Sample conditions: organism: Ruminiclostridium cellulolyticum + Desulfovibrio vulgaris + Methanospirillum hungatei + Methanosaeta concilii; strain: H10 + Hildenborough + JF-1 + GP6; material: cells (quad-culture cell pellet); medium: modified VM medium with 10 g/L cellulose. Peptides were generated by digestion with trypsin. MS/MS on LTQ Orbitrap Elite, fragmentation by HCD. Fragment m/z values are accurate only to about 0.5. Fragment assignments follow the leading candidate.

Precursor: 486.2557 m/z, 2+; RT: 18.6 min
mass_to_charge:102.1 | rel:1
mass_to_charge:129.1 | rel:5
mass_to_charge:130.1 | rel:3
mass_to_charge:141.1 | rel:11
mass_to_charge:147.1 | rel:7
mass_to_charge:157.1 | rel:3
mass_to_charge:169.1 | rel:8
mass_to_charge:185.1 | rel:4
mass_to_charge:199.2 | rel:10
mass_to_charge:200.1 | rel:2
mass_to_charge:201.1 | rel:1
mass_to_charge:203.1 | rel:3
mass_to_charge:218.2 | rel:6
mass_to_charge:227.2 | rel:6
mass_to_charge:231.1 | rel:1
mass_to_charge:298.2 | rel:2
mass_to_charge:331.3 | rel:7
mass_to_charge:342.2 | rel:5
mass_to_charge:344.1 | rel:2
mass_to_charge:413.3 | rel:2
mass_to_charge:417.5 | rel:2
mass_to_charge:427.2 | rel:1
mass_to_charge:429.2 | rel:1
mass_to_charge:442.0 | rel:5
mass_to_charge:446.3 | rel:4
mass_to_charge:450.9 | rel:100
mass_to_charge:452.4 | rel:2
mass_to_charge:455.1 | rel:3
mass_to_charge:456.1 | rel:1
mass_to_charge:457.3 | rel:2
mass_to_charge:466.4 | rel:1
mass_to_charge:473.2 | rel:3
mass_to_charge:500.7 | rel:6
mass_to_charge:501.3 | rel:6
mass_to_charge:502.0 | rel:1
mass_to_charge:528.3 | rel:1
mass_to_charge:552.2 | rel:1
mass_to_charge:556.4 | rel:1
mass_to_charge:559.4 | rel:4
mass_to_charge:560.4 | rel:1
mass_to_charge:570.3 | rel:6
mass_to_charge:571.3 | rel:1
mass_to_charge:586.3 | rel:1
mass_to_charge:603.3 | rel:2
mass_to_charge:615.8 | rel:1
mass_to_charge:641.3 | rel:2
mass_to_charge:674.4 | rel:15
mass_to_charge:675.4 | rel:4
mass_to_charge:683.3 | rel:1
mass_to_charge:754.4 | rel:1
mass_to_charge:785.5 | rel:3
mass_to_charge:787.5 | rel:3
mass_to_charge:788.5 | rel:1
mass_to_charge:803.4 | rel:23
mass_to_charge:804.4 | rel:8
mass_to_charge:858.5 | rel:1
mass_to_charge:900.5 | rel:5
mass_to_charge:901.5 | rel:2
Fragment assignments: 450.9 (y8++) | 803.4 (y7) | 674.4 (y6) | 141.1 (a2) | 804.4 (y7 isotope) | 169.1 (b2) | 147.1 (y1) | 331.3 (y3) | 218.2 (y2) | 900.5 (y8) | 129.1 (y1-H2O) | 559.4 (y5) | 675.4 (y6 isotope) | 446.3 (y4) | 785.5 (y7-H2O) | 901.5 (y8 isotope) | 641.3 (b6) | 298.2 (b3) | 560.4 (y5 isotope)
Best hit: APEDIDIAK
How sure: 99%
PTMs: none
Molecular formula: C42H70N10O16
Calculated mass: 970.4971 Da
Matched intensity: 69%
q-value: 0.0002
Organism: Ruminiclostridium cellulolyticum